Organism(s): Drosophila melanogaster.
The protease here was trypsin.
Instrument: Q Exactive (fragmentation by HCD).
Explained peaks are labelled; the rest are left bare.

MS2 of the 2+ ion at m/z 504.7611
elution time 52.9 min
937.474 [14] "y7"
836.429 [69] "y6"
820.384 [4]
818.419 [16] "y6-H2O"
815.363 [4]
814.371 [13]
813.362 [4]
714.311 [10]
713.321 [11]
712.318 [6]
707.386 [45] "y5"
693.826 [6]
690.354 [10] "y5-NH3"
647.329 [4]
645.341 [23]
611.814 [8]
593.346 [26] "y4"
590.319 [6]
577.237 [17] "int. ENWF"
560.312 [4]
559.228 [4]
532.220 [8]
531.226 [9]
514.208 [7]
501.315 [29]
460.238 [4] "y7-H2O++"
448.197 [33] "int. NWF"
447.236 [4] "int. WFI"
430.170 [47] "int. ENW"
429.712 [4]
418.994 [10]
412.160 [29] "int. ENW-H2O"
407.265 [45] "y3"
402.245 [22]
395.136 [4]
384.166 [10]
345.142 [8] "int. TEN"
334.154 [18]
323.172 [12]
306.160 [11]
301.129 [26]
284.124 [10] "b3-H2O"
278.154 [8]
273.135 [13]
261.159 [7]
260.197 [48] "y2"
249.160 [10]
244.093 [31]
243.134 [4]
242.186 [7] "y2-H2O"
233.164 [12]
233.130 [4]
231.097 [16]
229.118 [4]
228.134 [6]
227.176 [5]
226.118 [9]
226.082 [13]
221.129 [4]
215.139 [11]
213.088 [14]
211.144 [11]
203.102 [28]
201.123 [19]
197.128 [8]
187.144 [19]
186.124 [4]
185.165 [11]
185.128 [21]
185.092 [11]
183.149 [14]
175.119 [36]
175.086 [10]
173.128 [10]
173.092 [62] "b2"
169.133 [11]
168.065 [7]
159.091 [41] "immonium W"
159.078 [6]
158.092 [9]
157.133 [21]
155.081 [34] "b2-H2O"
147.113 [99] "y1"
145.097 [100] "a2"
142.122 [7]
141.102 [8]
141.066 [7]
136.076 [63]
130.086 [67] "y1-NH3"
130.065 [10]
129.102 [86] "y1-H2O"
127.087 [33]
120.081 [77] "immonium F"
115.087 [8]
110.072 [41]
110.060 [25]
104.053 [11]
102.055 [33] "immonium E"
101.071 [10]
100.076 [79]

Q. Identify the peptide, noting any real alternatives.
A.
1) ATENWFIK, 0.99

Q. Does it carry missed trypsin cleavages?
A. None.

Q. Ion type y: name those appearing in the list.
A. y1, y2, y3, y4, y5, y6 and y7.

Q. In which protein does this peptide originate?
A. NADH dehydrogenase [ubiquinone] 1 beta subcomplex subunit 10 (ND-PDSW, Q9VQR2), residues 112 to 119; it is shared, with other genes numbering 1.